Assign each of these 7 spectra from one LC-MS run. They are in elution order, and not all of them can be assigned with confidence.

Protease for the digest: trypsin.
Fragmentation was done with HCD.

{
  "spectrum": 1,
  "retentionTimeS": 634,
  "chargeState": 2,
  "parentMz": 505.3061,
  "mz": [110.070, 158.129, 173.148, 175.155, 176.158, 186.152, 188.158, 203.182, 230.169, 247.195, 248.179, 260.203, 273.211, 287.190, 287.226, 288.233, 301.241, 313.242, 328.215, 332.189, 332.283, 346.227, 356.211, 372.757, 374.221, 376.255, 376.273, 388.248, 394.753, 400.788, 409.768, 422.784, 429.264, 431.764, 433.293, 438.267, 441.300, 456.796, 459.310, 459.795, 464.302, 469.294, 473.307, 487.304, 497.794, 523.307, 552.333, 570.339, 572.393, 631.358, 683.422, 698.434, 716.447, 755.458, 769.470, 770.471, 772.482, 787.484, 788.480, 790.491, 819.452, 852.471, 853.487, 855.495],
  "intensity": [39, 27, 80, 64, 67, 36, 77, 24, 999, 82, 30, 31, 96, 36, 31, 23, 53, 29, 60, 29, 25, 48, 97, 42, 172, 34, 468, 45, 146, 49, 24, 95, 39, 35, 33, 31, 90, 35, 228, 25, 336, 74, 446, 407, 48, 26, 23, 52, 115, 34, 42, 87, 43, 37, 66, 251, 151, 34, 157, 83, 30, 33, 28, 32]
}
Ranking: unassigned
Observed mass: 1008.598 Da

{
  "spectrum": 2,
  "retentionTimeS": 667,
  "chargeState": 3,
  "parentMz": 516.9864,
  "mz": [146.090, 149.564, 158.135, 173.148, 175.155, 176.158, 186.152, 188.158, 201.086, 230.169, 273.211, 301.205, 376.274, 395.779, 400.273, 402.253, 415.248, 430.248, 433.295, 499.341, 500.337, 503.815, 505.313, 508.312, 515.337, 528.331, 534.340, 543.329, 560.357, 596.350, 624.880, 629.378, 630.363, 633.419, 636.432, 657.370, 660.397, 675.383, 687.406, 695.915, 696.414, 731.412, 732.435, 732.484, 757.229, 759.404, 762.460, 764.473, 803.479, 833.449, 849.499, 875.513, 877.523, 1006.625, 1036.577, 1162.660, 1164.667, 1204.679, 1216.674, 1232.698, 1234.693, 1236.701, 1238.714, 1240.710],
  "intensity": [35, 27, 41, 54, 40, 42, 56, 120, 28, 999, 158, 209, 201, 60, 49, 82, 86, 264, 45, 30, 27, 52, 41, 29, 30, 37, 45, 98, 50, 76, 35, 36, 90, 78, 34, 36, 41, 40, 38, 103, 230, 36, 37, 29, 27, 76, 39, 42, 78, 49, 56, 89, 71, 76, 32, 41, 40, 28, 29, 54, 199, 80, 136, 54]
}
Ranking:
1) [+229.1629]-ALESDK[+229.1629]AK[+229.1629] (35%)
Observed mass: 1547.937 Da
Peak labels:
ion	m/z
y1	376.274
y5	1006.625
y5 2+	503.815
y7 2+	624.880
b1	301.205
b3	543.329
b4	630.363
a1	273.211
a3	515.337
intact tag	230.169

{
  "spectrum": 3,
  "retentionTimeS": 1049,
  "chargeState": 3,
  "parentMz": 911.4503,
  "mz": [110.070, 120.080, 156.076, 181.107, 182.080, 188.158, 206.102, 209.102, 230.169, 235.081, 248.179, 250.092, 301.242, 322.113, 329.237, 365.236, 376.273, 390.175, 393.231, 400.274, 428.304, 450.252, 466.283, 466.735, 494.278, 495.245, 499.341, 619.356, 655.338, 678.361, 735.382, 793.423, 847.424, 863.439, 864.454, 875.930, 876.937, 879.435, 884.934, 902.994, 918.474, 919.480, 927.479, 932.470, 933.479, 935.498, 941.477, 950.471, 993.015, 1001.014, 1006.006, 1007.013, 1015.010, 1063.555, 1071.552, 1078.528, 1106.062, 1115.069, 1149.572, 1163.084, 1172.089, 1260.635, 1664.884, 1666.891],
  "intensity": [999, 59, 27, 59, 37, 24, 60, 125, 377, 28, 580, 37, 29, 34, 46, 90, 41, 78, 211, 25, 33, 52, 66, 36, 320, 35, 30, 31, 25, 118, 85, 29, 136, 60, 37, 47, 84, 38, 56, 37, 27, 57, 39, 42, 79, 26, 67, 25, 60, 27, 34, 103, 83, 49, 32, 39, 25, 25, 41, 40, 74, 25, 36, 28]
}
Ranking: unassigned
Observed mass: 2731.329 Da

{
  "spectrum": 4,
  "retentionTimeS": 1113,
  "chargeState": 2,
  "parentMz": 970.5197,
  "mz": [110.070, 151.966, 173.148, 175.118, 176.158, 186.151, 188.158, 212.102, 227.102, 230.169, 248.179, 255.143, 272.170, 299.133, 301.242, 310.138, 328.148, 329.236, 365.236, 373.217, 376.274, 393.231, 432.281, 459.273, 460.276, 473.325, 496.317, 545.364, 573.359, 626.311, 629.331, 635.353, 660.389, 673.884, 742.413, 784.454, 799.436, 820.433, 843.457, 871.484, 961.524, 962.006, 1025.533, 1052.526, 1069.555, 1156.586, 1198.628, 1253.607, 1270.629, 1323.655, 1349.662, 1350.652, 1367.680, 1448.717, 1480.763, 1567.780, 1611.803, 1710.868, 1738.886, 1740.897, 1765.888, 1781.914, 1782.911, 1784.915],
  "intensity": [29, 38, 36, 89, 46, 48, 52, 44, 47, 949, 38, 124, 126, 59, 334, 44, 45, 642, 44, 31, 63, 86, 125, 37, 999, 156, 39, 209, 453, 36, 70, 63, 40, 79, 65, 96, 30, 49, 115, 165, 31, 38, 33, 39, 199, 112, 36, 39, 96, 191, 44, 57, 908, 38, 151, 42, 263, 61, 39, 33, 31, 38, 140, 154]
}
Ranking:
1) [+229.1629]-VMLPNSPETLGQATPR (99%)
Elemental formula: C81[13C]4H143N22[15N]O26S
Mass error: -7.8 ppm
Observed mass: 1939.025 Da
Peak labels:
ion	m/z
y1	175.118
y2	272.170
y3	373.217
y6	629.331
y7	742.413
y8	843.457
y10	1069.555
y11	1156.586
y12	1270.629
y13	1367.680
y14	1480.763
y15	1611.803
b1	329.236
b2	460.276
b3	573.359
b5	784.454
b6	871.484
b9	1198.628
y2-NH3	255.143
y10-NH3	1052.526
y12-NH3	1253.607
y13-H2O	1349.662
y13-NH3	1350.652
a1	301.242
a2	432.281
a3	545.364
precursor-NH3 2+	962.006
int PN	212.102
int PE	227.102
int PNS	299.133
int PET-H2O	310.138
int PET	328.148
int PETLGQ	626.311
intact tag	230.169

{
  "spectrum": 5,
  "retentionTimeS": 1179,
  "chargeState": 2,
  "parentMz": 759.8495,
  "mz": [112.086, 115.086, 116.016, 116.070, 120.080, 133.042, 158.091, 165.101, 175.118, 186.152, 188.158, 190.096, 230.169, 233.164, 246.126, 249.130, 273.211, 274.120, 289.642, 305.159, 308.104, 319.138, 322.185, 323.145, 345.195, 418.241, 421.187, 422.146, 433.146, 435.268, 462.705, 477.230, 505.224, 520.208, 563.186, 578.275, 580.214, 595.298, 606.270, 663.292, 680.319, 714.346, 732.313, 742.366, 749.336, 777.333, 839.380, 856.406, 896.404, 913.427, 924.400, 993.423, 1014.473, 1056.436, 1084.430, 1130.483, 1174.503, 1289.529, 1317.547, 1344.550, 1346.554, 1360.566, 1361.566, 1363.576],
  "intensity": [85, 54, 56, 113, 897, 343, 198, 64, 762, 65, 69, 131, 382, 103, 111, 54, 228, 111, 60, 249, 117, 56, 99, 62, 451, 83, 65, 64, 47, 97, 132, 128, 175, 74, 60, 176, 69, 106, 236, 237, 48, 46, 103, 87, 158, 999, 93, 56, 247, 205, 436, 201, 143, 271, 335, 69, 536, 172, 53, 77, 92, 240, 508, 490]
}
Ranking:
1) [+229.1629]-DC[+57.0215]TGNFC[+57.0215]LFR (99%)
Elemental formula: C62[13C]4H100N17[15N]O19S2
Mass error: -7.5 ppm
Observed mass: 1517.684 Da
Peak labels:
ion	m/z
y1	175.118
y2	322.185
y3	435.268
y4	595.298
y5	742.366
y6	856.406
y7	913.427
y8	1014.473
y9	1174.503
b1	345.195
b2	505.224
b3	606.270
b4	663.292
b5	777.333
b6	924.400
b7	1084.430
y1-NH3	158.091
y2-NH3	305.159
y3-NH3	418.241
y6-NH3	839.380
y7-NH3	896.404
a2	477.230
a3	578.275
a5	749.336
a7	1056.436
int C[+57.0215]L-CO	246.126
int C[+57.0215]L	274.120
int FC[+57.0215]	308.104
int GNF	319.138
int FC[+57.0215]L	421.187
int NFC[+57.0215]	422.146
int C[+57.0215]TGN	433.146
imm. R-NH3	112.086
imm. F	120.080
imm. C(cam)	133.042
intact tag	230.169

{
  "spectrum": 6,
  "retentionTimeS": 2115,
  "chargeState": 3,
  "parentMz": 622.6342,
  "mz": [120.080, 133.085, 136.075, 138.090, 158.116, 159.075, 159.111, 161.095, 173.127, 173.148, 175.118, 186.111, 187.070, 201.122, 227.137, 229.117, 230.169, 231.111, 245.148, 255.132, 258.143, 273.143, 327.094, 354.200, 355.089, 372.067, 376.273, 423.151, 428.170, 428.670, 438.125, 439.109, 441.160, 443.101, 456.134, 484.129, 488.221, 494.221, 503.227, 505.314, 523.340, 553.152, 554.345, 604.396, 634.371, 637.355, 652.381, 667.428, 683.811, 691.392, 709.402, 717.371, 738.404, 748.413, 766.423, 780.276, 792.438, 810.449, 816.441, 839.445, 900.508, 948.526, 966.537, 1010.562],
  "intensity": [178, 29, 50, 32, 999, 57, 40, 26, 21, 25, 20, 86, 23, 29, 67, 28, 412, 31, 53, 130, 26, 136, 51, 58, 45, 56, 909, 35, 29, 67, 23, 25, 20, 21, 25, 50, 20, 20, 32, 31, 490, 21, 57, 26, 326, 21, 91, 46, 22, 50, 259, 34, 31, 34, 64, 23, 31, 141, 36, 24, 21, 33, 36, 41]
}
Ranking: no peptide assigned
Observed mass: 1864.881 Da

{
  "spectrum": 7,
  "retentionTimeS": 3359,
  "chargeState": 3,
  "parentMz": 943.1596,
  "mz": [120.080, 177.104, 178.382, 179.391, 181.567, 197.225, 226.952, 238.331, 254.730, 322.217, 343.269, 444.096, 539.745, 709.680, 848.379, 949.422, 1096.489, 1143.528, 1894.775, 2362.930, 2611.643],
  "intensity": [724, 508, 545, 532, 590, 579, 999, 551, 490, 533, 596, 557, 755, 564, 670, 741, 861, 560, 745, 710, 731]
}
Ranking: no confident match
Observed mass: 2826.457 Da